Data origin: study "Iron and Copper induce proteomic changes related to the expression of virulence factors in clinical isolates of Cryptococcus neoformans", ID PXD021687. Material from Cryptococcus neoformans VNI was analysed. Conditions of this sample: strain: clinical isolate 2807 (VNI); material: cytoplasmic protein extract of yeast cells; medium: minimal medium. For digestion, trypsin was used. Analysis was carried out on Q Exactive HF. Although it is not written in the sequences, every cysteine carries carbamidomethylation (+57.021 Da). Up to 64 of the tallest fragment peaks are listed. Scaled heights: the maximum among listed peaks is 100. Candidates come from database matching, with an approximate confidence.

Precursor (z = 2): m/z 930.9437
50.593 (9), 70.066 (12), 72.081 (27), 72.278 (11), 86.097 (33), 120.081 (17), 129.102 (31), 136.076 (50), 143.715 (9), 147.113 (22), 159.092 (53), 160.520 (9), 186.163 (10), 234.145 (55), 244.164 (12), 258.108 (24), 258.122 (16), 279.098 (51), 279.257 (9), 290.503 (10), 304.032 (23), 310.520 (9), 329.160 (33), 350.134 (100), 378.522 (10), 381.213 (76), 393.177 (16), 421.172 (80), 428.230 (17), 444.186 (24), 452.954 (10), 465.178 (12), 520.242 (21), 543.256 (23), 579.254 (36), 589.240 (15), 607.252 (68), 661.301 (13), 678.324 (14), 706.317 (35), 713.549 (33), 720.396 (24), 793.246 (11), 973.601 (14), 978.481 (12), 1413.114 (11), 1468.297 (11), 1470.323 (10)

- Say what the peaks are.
  70.07,imm(P)
72.08,imm(V)
86.10,imm(L/I)
120.08,imm(F)
129.10,y1-H2O
136.08,imm(Y)
147.11,y1
159.09,imm(W)
234.15,y2
258.11,DAA internal
258.12,AW internal
279.10,b2
329.16,AAW internal
350.13,b3
381.21,y3
393.18,a4
421.17,b4
428.23,AAWV internal
444.19,DAAW internal
579.25,a5
589.24,b5-H2O
607.25,b5
678.32,a6
706.32,b6
720.40,y6

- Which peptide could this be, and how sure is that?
  YDAAWVYANSPEIFSK
Confidence: 99%

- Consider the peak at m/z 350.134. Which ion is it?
  m/z 350.134 is labelled b3, which refers to the first 3 residues (YDA), charge 1+.